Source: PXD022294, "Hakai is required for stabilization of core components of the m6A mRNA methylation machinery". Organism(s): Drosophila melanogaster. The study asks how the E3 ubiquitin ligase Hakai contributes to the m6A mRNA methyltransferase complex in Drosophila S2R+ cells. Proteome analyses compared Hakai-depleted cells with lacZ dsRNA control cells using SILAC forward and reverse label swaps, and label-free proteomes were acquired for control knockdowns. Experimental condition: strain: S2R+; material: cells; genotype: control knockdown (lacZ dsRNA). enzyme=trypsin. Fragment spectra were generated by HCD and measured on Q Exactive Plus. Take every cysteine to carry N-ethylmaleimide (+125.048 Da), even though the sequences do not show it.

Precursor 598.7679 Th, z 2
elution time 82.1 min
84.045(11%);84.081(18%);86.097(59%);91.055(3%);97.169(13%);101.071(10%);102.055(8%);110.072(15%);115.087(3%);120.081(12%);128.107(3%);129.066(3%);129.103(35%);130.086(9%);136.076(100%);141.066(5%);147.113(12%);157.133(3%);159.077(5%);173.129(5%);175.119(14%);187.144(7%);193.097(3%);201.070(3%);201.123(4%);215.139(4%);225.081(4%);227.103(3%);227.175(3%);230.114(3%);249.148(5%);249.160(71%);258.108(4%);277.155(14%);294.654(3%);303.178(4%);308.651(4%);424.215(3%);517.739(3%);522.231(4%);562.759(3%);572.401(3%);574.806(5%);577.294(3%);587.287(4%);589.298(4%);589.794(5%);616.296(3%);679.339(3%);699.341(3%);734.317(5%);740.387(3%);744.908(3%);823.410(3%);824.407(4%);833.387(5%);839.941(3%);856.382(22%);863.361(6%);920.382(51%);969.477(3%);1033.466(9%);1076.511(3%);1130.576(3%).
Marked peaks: 147.113 is y1 +K, 424.215 is y3 +NY, 587.287 is y4 +Y, 734.317 is y5 +M(ox), 863.361 is y6 +E, 920.382 is y7 +G, 1033.466 is y8 +L, 277.155 is b2 +YL, 129.103 is y1-H2O, 130.086 is y1-NH3, 856.382 is y7-CH4SO, 249.160 is a2, 84.045 is immonium E-H2O, 84.081 is immonium K-NH3, 86.097 is immonium L/I, 102.055 is immonium E, 136.076 is immonium Y
Sequence: YLGEM(ox)YNYK
Confidence: 0.99
Chemical formula: C55H77N11O17S
Monoisotopic mass: 1195.5220 Da
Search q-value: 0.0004
Neutral mass: 1195.521 Da
Stretches of unproven order: N7-Y8